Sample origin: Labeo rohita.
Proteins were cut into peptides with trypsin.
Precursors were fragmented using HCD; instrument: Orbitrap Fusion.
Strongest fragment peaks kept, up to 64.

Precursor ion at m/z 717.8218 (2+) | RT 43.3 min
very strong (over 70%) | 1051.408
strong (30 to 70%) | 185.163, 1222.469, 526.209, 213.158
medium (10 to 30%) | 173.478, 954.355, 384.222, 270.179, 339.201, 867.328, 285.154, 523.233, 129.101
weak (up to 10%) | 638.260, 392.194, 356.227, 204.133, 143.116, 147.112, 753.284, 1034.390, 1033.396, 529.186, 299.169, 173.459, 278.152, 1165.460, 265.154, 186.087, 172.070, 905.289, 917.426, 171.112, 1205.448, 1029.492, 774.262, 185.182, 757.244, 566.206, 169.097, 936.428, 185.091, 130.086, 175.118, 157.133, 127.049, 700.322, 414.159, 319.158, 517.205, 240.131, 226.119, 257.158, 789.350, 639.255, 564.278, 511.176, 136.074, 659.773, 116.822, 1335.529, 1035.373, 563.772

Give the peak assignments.
- y(1)-H2O, 129.101
- y(1)-NH3, 130.086
- internal LG-CO, 143.116
- y(1), 147.112
- internal LG, 171.112
- internal GN, 172.070
- internal PS, 185.091
- a(2), 185.163
- b(2), 213.158
- b(3), 270.179
- y(2), 278.152
- internal LGN, 285.154
- a(4), 356.227
- b(4), 384.222
- y(3), 392.194
- internal PSND, 414.159
- y(9)-H2O++, 517.205
- y(4), 523.233
- y(9)++, 526.209
- internal PSNDD, 529.186
- y(5), 638.260
- y(12)-NH3++, 659.773
- y(6), 753.284
- y(7), 867.328
- y(8), 954.355
- y(9)-H2O, 1033.396
- y(9)-NH3, 1034.390
- y(9), 1051.408
- y(10), 1165.460
- y(11)-NH3, 1205.448
- y(11), 1222.469

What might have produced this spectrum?
VLGNPSNDDMNMK, probability 99%